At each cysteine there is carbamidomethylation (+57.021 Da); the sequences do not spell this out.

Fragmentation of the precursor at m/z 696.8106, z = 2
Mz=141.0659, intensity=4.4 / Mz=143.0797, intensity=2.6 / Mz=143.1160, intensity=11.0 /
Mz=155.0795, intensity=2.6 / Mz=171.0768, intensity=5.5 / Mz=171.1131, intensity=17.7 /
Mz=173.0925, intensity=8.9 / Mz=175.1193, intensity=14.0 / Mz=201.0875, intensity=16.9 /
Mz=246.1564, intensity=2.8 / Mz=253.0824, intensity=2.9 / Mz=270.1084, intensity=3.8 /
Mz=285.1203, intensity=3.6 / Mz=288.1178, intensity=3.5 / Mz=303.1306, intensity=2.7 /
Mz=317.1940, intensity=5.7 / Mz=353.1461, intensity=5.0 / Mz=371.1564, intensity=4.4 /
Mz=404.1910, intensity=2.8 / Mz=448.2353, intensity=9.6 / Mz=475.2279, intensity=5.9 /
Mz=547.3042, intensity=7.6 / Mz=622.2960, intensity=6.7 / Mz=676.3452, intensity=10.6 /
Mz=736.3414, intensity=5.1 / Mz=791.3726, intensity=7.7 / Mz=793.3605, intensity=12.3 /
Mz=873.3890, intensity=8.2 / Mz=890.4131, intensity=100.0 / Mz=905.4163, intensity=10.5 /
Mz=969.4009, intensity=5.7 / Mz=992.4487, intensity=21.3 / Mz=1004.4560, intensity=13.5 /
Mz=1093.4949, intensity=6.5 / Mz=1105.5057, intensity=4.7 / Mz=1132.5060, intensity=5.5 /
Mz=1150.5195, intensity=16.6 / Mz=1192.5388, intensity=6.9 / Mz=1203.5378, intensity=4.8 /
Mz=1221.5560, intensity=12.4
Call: AESTNPGNFANDR
Confidence in the match: secure, 99%
PTMs: none | Chemical formula: C56H85N19O23 | Error: +0.1 ppm | Cleavages seen: 10 of 12 | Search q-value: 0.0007 | From protein: Stress-induced bacterial acidophilic repeat motif protein (SRIMR7_27830, A0ABY3Z6N4) | Species: Streptomyces rimosus | Measured neutral mass: 1391.607 Da | Termini: one end was not made by the enzyme | Residues the ladder does not order: A1-E2, N11-D12
Peak annotations: a2 = 173.0925; y1 = 175.1193; b2 = 201.0875; b3-H2O = 270.1084; int STN-H2O = 285.1203; b3 = 288.1178; int STN = 303.1306; b4-H2O = 371.1564; y3 = 404.1910; y4 = 475.2279; y5 = 622.2960; y6 = 736.3414; y7 = 793.3605; y8-NH3 = 873.3890; y8 = 890.4131; y9 = 1004.4560; y10 = 1105.5057; y11 = 1192.5388

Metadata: Sample organism: Streptomyces rimosus subsp. rimosus. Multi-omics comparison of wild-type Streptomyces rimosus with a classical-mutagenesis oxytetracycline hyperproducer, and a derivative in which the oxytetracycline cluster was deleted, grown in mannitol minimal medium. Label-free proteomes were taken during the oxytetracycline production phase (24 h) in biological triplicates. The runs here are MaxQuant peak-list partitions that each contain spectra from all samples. Conditions of this sample: material: cells. Cleavage enzyme: trypsin. Note that the instrument was Q Exactive HF. Fragment peaks have been charge-reduced to 1+ wherever their charge could be determined.